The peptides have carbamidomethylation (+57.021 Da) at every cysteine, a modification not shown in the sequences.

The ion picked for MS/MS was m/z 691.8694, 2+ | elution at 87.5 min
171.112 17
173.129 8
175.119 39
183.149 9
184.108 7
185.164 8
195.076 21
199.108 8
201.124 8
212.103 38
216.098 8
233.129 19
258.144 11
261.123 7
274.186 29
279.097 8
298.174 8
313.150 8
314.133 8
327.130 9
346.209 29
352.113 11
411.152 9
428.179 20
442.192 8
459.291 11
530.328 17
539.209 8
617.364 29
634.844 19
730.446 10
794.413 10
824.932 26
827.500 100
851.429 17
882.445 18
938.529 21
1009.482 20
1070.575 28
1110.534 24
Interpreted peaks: 346.209 -> y(3) +AQK | 459.291 -> y(4) +L | 530.328 -> y(5) +A | 617.364 -> y(6) +S | 730.446 -> y(7) +L | 827.500 -> y(8) +P | 1070.575 -> y(10) +DQ | 634.844 -> y(12)(2+) +PT | 212.103 -> b(2) +NP | 313.150 -> b(3) +T | 428.179 -> b(4) +D | 258.144 -> y(2)-NH3 | 938.529 -> y(9)-NH3 | 195.076 -> b(2)-NH3 | 411.152 -> b(4)-NH3 | 539.209 -> b(5)-NH3 | 184.108 -> a(2) | 171.112 -> internal-PT-CO | 173.129 -> internal-LS-CO | 199.108 -> internal-PT | 201.124 -> internal-LS | 298.174 -> internal-PLS | 314.133 -> internal-PTD | 442.192 -> internal-PTDQ
Match: NPTDQPLSALAQK (confidence 99%)
Mods: none
Molecular formula: C59H99N17O21
Monoisotopic mass: 1381.7201 Da
Backbone bonds with an ion: 10 of 12
Residues whose order the peaks leave open: A11-K13

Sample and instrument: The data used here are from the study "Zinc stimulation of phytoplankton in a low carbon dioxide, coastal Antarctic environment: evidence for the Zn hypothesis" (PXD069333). Cleavage enzyme: trypsin. Note that the instrument was Orbitrap Fusion.